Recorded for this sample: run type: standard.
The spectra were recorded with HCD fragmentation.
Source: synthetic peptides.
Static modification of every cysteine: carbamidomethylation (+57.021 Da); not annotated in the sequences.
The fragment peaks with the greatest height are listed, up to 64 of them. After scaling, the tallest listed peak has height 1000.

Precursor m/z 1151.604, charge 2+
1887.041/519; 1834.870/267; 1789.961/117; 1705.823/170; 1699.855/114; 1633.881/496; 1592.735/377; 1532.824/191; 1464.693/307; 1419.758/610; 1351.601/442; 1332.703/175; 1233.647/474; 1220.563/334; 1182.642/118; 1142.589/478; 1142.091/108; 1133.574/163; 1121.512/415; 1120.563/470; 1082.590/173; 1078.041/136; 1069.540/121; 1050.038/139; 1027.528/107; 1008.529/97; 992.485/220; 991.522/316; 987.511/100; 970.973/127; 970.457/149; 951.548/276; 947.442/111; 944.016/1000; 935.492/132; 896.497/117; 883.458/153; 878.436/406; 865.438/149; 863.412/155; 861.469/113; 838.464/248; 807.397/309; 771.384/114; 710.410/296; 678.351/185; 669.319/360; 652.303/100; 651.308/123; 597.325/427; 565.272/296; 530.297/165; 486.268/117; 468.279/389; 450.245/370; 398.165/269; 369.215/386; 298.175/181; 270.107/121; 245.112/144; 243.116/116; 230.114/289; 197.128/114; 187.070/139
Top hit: GETQPGVTISVLELAEIDQRF 0.99
Calculated mass: 2301.1852 Da; Share of listed intensity explained: 54%; Bonds covered: 15 of 20
Labelled peaks:
1887.041/519 y17; 1834.870/267 unassigned; 1789.961/117 y16; 1705.823/170 unassigned; 1699.855/114 unassigned; 1633.881/496 y14; 1592.735/377 unassigned; 1532.824/191 y13; 1464.693/307 unassigned; 1419.758/610 y12; 1351.601/442 unassigned; 1332.703/175 y11; 1233.647/474 y10; 1220.563/334 unassigned; 1182.642/118 b12; 1142.589/478 p-H2O^2; 1142.091/108 unassigned; 1133.574/163 unassigned; 1121.512/415 unassigned; 1120.563/470 y9; 1082.590/173 unassigned; 1078.041/136 unassigned; 1069.540/121 b11; 1050.038/139 y19-NH3^2; 1027.528/107 unassigned; 1008.529/97 unassigned; 992.485/220 unassigned; 991.522/316 y8; 987.511/100 unassigned; 970.973/127 unassigned; 970.457/149 unassigned; 951.548/276 unassigned; 947.442/111 unassigned; 944.016/1000 y17^2; 935.492/132 y17-NH3^2; 896.497/117 unassigned; 883.458/153 b9; 878.436/406 y7; 865.438/149 b9-H2O; 863.412/155 unassigned; 861.469/113 unassigned; 838.464/248 unassigned; 807.397/309 y6; 771.384/114 unassigned; 710.410/296 unassigned; 678.351/185 y5; 669.319/360 b7; 652.303/100 b7-NH3; 651.308/123 b7-H2O; 597.325/427 unassigned; 565.272/296 y4; 530.297/165 unassigned; 486.268/117 unassigned; 468.279/389 unassigned; 450.245/370 y3; 398.165/269 b4-H2O; 369.215/386 unassigned; 298.175/181 unassigned; 270.107/121 b3-H2O; 245.112/144 unassigned; 243.116/116 unassigned; 230.114/289 TQ internal; 197.128/114 unassigned; 187.070/139 b2
Apparently also in the isolation window: PVTAVEIQLMVEESEERLTE (2+, m/z 1151.58): 197.128 = b2, 298.175 = b3, 369.215 = b4, 468.279 = b5, 597.325 = b6, 710.410 = b7, 838.464 = b8, 863.412 = y7, 951.548 = b9, 1082.590 = b10, 1220.563 = y10, 1351.601 = y11, 1464.693 = y12, 1705.823 = y14, 1834.870 = y15